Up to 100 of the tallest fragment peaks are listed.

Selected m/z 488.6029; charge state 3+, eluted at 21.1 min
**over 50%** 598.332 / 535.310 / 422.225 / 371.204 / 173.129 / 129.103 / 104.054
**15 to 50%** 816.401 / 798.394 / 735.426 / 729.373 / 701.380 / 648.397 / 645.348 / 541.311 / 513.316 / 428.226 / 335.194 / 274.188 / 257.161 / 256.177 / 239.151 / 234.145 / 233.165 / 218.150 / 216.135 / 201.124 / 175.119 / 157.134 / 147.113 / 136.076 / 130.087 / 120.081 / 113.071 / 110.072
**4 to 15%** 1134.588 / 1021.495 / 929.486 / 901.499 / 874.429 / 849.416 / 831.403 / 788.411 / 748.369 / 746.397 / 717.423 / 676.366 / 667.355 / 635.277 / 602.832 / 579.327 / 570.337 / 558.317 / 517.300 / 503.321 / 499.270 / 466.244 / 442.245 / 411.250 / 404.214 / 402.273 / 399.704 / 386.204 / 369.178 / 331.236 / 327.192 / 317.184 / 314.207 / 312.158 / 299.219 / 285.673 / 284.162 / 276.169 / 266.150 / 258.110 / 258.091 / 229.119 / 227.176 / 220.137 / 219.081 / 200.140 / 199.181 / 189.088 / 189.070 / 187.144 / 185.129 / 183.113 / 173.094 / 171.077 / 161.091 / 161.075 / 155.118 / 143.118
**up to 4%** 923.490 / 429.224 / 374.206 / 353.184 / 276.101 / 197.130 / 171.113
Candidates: {"VRN(deam)GIGMSILSTSK": "confident, 99%"}
PTMs: deamidation on N3; Calculated monoisotopic mass: 1462.7814 Da; Error: +3.8 ppm; Intensity explained: 70%; Protein match: Small ribosomal subunit protein uS8 (rpsH, A0A0K2G9M0); Protein positions: 96-109; Organism: Nitrospira moscoviensis; Order not shown by the fragments: V1-R2
Annotated peaks:
Imm-M	104.054
y1-H2O	129.103
y1-NH3	130.087
int GI-CO	143.118
y1	147.113
int GM-CO	161.075
int ST-CO	161.091
int ST-H2O	171.077
int GI	171.113
int SI-CO	173.129
int SI-H2O	183.113
int GM	189.070
int ST	189.088
int IL-CO	199.181
int SI	201.124
y2-H2O	216.135
int MS	219.081
int IL	227.176
y2	234.145
b2-NH3	239.151
b2	256.177
int GMS-H2O	258.091
int GMS	276.101
int SIL	314.207
y3-H2O	317.184
y3	335.194
b3	371.204
b8-H2O 2+	399.704
y4-H2O	404.214
y4	422.225
b4	428.226
int RN(deam)GI	442.245
a5	513.316
y5-H2O	517.300
y5	535.310
b5	541.311
a6	570.337
b6	598.332
y6	648.397
a7	701.380
y7-H2O	717.423
b7	729.373
y7	735.426
a8	788.411
b8-H2O	798.394
b8	816.401
a9	901.499
y9	923.490
b9	929.486

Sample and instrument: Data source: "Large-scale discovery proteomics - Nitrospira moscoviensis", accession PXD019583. The biological source of the sample is Nitrospira moscoviensis. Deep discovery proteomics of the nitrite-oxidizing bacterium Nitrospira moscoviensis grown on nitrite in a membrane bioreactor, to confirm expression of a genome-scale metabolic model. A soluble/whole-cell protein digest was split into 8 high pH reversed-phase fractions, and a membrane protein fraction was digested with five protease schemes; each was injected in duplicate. Recorded for this sample: strain: M-1; genome: NZ_CP011801.1; material: cells; medium: NOB mineral salts medium with nitrite; setting: membrane bioreactor, steady state; extract: membrane protein fraction (DDM solubilised). The enzyme used for digestion was trypsin. The measurements were made on Q Exactive.